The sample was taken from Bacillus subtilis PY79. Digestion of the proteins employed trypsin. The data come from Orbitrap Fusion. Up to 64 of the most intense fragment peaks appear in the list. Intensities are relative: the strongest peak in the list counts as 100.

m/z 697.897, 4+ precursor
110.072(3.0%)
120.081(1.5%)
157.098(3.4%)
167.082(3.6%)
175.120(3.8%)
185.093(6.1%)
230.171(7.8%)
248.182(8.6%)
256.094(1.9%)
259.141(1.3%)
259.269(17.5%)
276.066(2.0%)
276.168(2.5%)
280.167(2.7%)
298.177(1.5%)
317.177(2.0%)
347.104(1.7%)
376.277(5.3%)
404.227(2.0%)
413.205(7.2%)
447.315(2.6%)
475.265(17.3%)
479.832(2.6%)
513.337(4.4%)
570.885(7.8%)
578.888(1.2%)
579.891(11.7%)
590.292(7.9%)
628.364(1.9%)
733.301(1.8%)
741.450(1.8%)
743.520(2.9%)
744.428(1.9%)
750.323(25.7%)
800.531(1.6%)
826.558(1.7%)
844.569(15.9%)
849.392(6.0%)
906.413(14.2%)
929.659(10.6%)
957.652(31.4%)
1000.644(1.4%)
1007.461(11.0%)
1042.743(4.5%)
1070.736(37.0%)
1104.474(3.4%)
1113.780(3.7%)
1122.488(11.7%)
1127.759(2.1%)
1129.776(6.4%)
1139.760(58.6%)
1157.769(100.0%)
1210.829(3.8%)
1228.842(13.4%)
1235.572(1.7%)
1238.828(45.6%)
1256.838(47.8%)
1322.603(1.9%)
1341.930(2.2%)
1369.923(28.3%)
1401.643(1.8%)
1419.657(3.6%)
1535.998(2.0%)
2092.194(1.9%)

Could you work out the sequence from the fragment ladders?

The precursor has m/z 697.897 and charge 4+, which gives a neutral mass of 2787.559 Da.

y fragments, read from the C-terminus, starting with one water and one proton (19.018):
y1 175.120: +156.102 = R
y2 276.168: +101.048 = T
y3 404.227: +128.059 = Q
y4 475.265: +71.038 = A
y5 590.292: +115.027 = D
y6 750.323: +160.031 = C(+57.02)
y7 849.392: +99.069 = V
y8 906.413: +57.021 = G
y9 1007.461: +101.048 = T
y10 1122.488: +115.027 = D
y11 1235.572: +113.084 = L/I
y12 1322.603: +87.031 = S
y13 1419.657: +97.054 = P
Gap between the last y ion and the whole peptide (MH+): 1368.91 = a stretch of undetermined residues

With a proton (1.007) as the starting point, the b ladder from the N-terminus reads:
b? 743.520: +742.513 = possibly K(+229.16) + R, after taking off the terminal +229.16
b? 844.569: +101.049 = T
b? 957.652: +113.083 = L/I
b? 1070.736: +113.084 = L/I
b? 1157.769: +87.033 = S
b? 1256.838: +99.069 = V
b? 1369.923: +113.085 = L/I

Sequence with mass gaps: (742.513 Da)TLLSVLPSLDTGVC[+57.0215]DAQTR. Each L may be isoleucine.

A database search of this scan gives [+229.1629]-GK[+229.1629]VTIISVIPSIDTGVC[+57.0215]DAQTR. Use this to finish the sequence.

Gap 742.513 -> [+229.1629]-GK[+229.1629]V (742.511)
Calculated mass 2787.557 Da; observed 2787.559 Da.

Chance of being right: 99%
Interpreted peaks:
ion	m/z
GV internal	157.098
PS-H2O internal	167.082
y1	175.120
PS internal	185.093
tag ion	230.171
y2-NH3	259.141
C[+57.0215]D internal	276.066
y2	276.168
IPS-H2O internal	280.167
IPS internal	298.177
C[+57.0215]DA internal	347.104
y3	404.227
PSID internal	413.205
y4	475.265
y5	590.292
y6-NH3	733.301
b3	743.520
y6	750.323
b4-H2O	826.558
b4	844.569
y7	849.392
y8	906.413
a5	929.659
b5	957.652
y9	1007.461
a6	1042.743
b6	1070.736
y10-H2O	1104.474
y10	1122.488
a7	1129.776
b7-H2O	1139.760
b7	1157.769
a8	1228.842
y11	1235.572
b8-H2O	1238.828
b8	1256.838
y12	1322.603
a9	1341.930
b9	1369.923
y13-H2O	1401.643
y13	1419.657
b11-H2O	1535.998